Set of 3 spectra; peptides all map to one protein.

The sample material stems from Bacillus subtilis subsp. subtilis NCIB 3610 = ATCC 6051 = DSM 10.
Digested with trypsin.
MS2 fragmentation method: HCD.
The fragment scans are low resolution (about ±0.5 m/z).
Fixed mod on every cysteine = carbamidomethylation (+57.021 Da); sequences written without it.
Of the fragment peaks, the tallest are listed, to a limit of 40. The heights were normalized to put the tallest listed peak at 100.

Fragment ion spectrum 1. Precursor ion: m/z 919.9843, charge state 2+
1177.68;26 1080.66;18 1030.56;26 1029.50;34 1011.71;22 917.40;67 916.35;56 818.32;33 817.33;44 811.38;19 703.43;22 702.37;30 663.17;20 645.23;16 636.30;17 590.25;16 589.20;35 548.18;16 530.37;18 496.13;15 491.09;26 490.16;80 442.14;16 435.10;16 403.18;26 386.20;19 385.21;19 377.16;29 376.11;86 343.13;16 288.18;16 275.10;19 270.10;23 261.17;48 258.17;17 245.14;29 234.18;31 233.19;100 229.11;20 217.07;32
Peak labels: 275.10 [y2] | 403.18 [y3] | 490.16 [y4] | 589.20 [y5] | 702.37 [y6] | 817.33 [y7] | 916.35 [y8] | 1029.50 [y9] | 261.17 [b2] | 376.11 [b3] | 548.18 [b5] | 663.17 [b6] | 385.21 [y3-H2O] | 645.23 [b6-H2O] | 233.19 [a2] | 377.16 [b3 isotope] | 491.09 [y4 isotope] | 590.25 [y5 isotope] | 1030.56 [y9 isotope]
Likeliest peptide: FLDATDFIVDLVSQQK
Confidence: near certain

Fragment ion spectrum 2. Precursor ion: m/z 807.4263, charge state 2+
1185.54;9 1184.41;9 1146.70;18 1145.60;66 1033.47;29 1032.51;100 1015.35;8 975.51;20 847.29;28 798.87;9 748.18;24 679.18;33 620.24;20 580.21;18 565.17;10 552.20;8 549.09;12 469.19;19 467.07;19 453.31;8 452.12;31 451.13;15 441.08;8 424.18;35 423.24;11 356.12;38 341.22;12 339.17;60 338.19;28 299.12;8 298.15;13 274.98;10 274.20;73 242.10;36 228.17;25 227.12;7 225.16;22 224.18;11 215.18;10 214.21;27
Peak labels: 274.20 [y2] | 549.09 [y4] | 620.24 [y5] | 748.18 [y6] | 847.29 [y7] | 424.18 [y7 2+] | 975.51 [y8] | 1032.51 [y9] | 1145.60 [y10] | 242.10 [b2] | 356.12 [b3] | 469.19 [b4] | 1015.35 [y9-NH3] | 224.18 [b2-H2O] | 225.16 [b2-NH3] | 338.19 [b3-H2O] | 339.17 [b3-NH3] | 451.13 [b4-H2O] | 452.12 [b4-NH3] | 565.17 [b5-NH3] | 214.21 [a2] | 453.31 [b4-NH3 isotope] | 1033.47 [y9 isotope] | 1146.70 [y10 isotope]
Likeliest peptide: QLNILGQVQACDVR
Confidence: near certain

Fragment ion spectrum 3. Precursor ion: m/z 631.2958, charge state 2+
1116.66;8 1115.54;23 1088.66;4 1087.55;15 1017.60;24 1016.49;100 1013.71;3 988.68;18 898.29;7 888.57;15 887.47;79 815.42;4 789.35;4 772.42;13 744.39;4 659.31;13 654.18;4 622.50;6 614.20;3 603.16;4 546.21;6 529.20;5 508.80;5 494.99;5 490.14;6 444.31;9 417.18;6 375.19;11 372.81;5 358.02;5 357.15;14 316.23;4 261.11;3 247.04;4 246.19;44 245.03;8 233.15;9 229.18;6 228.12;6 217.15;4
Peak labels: 246.19 [y2] | 654.18 [y6] | 898.29 [y8] | 1013.71 [y9] | 1016.49 [b9] | 1087.55 [b10] | 228.12 [y2-H2O] | 229.18 [y2-NH3] | 622.50 [precursor-H2O 2+] | 1017.60 [b9 isotope] | 1088.66 [b10 isotope]
Likeliest peptide: FTDPFSYSAAR
Confidence: near certain

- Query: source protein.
  Antilisterial bacteriocin subtilosin biosynthesis protein AlbE (albE, P71007).

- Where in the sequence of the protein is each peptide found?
  FTDPFSYSAAR (126-136), FLDATDFIVDLVSQQK (166-181), QLNILGQVQACDVR (182-195).

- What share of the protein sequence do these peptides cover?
  The peptides cover 41 of the 386 residues, i.e. 11%.